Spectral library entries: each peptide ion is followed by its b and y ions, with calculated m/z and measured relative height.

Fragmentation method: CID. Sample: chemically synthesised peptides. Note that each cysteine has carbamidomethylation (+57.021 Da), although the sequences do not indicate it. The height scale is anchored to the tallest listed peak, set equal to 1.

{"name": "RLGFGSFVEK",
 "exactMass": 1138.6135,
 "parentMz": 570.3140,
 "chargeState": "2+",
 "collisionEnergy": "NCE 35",
 "mz": [270.192,276.155,375.224,383.206,432.740,474.282,497.261,522.292,531.304,618.336,666.346,765.404,813.414,864.473,870.436,983.520,993.515],
 "abundance": [0.020,0.220,0.100,0.040,0.020,0.040,0.020,0.050,0.030,0.150,0.030,0.610,0.010,1.000,0.050,0.070,0.910],
 "annotation": ["b2","y2","y3","b7++","b8++","b4","b9++","y4","b5","b6","y6","b7","y7","b8","y8","y9","b9"]}

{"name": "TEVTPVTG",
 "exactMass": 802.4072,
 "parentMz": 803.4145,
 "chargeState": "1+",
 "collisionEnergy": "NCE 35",
 "mz": [330.166,373.208,431.214,474.256,528.266,573.324,627.335,728.383],
 "abundance": [0.020,1.000,0.080,0.210,0.050,0.110,0.470,0.590],
 "annotation": ["b3","y4","b4","y5","b5","y6","b6","b7"]}

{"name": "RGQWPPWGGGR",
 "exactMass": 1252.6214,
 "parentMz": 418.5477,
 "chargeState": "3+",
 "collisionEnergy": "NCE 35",
 "mz": [175.119,214.130,232.140,264.638,289.162,313.164,315.161,342.188,346.183,361.690,363.688,454.730,456.727,483.241,511.751,528.268,532.263,540.262,549.267,625.320,629.315,722.373,726.368],
 "abundance": [0.040,0.040,0.020,0.120,0.050,0.550,0.060,0.100,0.360,0.270,1.000,0.380,0.070,0.070,0.050,0.610,0.160,0.020,0.020,0.050,0.590,0.020,0.050],
 "annotation": ["y1","b2","y2","b4++","y3","b5++","y6++","b3","y4","b6++","y7++","b7++","y8++","b8++","b9++","b4","y5","b10++","y10++","b5","y6","b6","y7"]}

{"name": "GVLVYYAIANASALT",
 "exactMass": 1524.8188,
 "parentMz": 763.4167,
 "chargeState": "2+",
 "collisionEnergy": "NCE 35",
 "mz": [233.150,270.181,369.250,391.219,462.256,532.313,576.299,647.336,695.376,766.413,831.457,879.497,950.535,994.520,1064.578,1135.615,1157.584,1222.647,1293.684,1406.768],
 "abundance": [0.050,0.075,0.150,0.050,0.050,0.200,0.150,1.000,0.400,0.050,0.175,0.926,0.650,0.225,0.100,0.225,0.275,0.150,0.575,0.050],
 "annotation": ["y2","b3","b4","y4","y5","b5","y6","y7","b6","b7","y9","b8","b9","y10","b10","b11","y11","b12","b13","b14"]}

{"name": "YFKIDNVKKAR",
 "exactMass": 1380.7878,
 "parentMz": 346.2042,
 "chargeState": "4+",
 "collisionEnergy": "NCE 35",
 "mz": [175.119,187.629,246.156,301.211,311.139,334.176,336.855,358.232,374.251,406.915,415.746,440.732,472.288,536.335],
 "abundance": [0.042,0.042,0.083,0.083,0.083,0.083,0.125,0.625,0.167,0.417,0.250,0.125,1.000,0.125],
 "annotation": ["y1","y3++","y2","y5++","b2","b5++","b8+++","y6++","y3","y10+++","y7++","b7++","y8++","y9++"]}

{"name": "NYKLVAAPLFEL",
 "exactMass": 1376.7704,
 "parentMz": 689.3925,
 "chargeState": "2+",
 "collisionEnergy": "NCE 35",
 "mz": [261.145,406.208,408.213,429.248,485.790,519.293,521.297,550.839,559.324,618.361,623.845,632.371,760.435,857.488,859.492,970.572,972.576,1100.671,1117.641,1246.683,1263.735],
 "abundance": [0.051,0.026,0.064,0.115,0.090,0.064,0.026,0.051,0.141,0.744,1.000,0.539,0.603,0.051,0.051,0.154,0.051,0.038,0.192,0.038,0.026],
 "annotation": ["y2","b3","y3","b8++","b9++","b4","y4","y10++","b10++","b5","b11++","y11++","b7","b8","y8","b9","y9","y10","b10","b11","y11"]}

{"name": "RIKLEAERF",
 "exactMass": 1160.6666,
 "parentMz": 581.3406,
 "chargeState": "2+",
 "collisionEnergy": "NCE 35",
 "mz": [166.086,270.192,322.187,356.229,398.287,446.748,451.230,498.801,503.290,511.371,522.267,640.414,651.310,711.451,764.394,840.494,892.489,996.595,1005.573],
 "abundance": [0.016,0.031,0.219,0.016,0.078,0.016,0.031,1.000,0.062,0.078,0.328,0.328,0.047,0.047,0.078,0.266,0.078,0.031,0.141],
 "annotation": ["y1","b2","y2","b6++","b3","y7++","y3","b8++","y8++","b4","y4","b5","y5","b6","y6","b7","y7","b8","y8"]}

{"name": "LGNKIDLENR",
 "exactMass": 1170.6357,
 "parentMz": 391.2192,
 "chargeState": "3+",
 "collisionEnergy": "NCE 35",
 "mz": [171.113,175.119,266.148,289.162,321.184,323.661,377.727,380.203,413.251,418.204,442.248,444.251,501.272,526.335,529.783,531.289,641.362,646.315,759.400],
 "abundance": [0.030,0.010,0.040,0.070,0.060,0.010,0.020,0.010,0.020,0.120,0.020,0.030,0.400,0.010,1.000,0.080,0.040,0.050,0.020],
 "annotation": ["b2","y1","y4++","y2","b6++","y5++","b7++","y6++","b4","y3","b8++","y7++","y8++","b5","y9++","y4","b6","y5","y6"]}

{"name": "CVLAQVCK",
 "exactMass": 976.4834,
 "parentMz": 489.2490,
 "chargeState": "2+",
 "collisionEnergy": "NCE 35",
 "mz": [147.113,260.106,307.143,359.699,373.190,406.212,444.228,534.270,572.286,605.308,671.354,718.392,817.460,831.385],
 "abundance": [0.040,0.400,0.090,0.040,0.210,0.080,0.090,0.140,0.040,0.430,0.040,1.000,0.010,0.110],
 "annotation": ["y1","b2","y2","y6++","b3","y3","b4","y4","b5","y5","b6","y6","y7","b7"]}

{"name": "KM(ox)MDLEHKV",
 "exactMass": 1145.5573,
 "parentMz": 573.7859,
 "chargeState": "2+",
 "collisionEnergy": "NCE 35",
 "mz": [246.181,383.240,451.199,509.738,512.283,515.246,522.205,625.367,635.289,740.394,764.332,871.434,901.391,1018.470],
 "abundance": [0.070,0.120,0.090,0.160,0.030,1.000,0.130,0.110,0.020,0.020,0.140,0.050,0.150,0.150],
 "annotation": ["y2","y3","b7++","y8++","y4","b8++","b4","y5","b5","y6","b6","y7","b7","y8"]}

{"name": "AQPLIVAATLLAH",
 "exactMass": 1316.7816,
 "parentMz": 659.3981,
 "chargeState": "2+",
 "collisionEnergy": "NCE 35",
 "mz": [200.103,227.114,340.198,410.240,453.282,523.324,554.330,559.850,622.392,623.880,625.367,693.429,696.404,764.466,795.472,865.514,908.556,978.598,1091.682,1118.693],
 "abundance": [0.040,0.010,0.040,0.030,0.040,0.100,0.070,1.000,0.080,0.040,0.080,0.060,0.080,0.060,0.160,0.040,0.060,0.020,0.020,0.460],
 "annotation": ["b2","y2","y3","b4","y4","b5","y5","y11++","b6","y12++","y6","b7","y7","b8","y8","b9","y9","b10","b11","y11"]}

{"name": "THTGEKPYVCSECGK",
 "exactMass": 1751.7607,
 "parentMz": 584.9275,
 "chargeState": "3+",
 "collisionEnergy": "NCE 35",
 "mz": [239.114,340.162,364.165,507.256,550.231,614.278,707.310,740.270,757.834,803.835,839.339,1099.455],
 "abundance": [0.158,0.035,0.035,0.035,0.070,0.035,0.333,0.105,1.000,0.035,0.035,0.035],
 "annotation": ["b2","b3","y3","b9++","y9++","y10++","y12++","y6","y13++","b14++","y7","y9"]}